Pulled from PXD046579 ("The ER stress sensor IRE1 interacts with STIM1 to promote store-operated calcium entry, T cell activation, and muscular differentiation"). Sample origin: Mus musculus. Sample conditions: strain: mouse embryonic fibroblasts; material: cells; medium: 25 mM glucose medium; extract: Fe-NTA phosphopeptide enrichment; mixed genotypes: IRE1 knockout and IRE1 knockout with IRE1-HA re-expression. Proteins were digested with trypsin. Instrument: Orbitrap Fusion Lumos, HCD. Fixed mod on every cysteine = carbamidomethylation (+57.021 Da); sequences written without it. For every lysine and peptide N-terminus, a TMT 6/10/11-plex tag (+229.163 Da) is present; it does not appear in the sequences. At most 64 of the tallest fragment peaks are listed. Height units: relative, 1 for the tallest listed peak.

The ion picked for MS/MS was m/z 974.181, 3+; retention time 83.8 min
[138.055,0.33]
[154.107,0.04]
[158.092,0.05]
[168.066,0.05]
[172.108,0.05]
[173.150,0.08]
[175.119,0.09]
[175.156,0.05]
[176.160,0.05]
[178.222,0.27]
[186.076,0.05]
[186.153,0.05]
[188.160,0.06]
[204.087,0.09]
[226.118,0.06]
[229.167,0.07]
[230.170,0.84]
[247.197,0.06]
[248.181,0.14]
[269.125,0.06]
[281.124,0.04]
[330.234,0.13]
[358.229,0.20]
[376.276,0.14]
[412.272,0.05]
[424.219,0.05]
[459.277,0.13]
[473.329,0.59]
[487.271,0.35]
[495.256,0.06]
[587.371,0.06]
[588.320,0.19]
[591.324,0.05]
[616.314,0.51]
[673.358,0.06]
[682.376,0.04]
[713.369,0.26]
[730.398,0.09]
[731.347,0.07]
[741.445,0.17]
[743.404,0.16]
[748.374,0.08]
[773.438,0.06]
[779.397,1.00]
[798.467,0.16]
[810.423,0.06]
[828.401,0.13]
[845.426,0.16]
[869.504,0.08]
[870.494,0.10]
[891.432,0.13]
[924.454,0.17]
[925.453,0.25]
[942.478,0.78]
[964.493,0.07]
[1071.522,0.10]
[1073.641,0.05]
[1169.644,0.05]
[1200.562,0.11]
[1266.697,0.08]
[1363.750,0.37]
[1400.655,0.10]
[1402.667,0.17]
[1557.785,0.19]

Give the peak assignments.
376.276  y1 +K
473.329  y2 +P
587.371  y3 +N
741.445  y5 +PG
798.467  y6 +G
869.504  y7 +A
1169.644  y11
1266.697  y12 +P
1363.750  y13 +P
682.376  y13²⁺
358.229  b1 +Q
487.271  b2 +E
616.314  b3 +E
713.369  b4 +P
810.423  b5 +P
964.493  b7 +PG
673.358  b10²⁺ +PQR
1557.785  b12 +PD
779.397  b12²⁺
330.234  a1
459.277  a2
588.320  a3
226.118  internal PQ
269.125  internal PGN
424.219  internal PPASA
495.256  internal PPASAA
230.170  tag ion

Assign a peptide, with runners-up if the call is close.
QEEPPPGPQRPDPPASAAAGPGNPK, probability 99%